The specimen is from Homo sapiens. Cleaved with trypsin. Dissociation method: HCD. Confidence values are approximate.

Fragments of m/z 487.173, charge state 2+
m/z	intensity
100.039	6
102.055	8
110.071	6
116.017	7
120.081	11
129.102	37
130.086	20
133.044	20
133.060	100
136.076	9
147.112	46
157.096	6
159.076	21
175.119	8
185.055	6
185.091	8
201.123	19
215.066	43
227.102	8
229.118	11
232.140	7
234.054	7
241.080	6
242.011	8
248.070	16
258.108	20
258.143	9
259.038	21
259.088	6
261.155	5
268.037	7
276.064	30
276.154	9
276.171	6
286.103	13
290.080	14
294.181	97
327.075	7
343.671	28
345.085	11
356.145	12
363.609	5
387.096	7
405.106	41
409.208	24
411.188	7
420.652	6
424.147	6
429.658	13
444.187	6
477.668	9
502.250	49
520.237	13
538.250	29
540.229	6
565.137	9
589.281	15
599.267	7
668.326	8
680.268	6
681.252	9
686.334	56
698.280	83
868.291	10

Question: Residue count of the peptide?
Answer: Number of residues: 7.

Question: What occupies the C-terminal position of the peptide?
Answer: K, that is, lysine.

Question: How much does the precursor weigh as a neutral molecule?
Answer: (m/z − 1.00728) × 2 = 972.331 Da.

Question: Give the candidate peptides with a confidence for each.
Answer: DC[Carbamidomethyl]C[Carbamidomethyl]EDFK
Reliability: 99%

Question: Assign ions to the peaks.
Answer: 102.055 imm E | 120.081 imm F | 129.102 y1-H2O | 130.086 y1-NH3 | 133.044 imm C(cam) | 147.112 y1 | 248.070 a2 | 276.064 b2 | 276.171 y2-H2O | 294.181 y2 | 387.096 internal C[Carbamidomethyl]ED-H2O | 405.106 internal C[Carbamidomethyl]ED | 409.208 y3 | 420.652 y6-H2O++ | 429.658 y6++ | 520.237 y4-H2O | 538.250 y4 | 565.137 b4 | 680.268 y5-H2O | 681.252 y5-NH3 | 698.280 y5

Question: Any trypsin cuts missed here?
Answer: There are none.

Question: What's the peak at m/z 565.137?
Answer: The signal at m/z 565.137 is annotated b4: the first 4 residues (DCCE), charge 1+.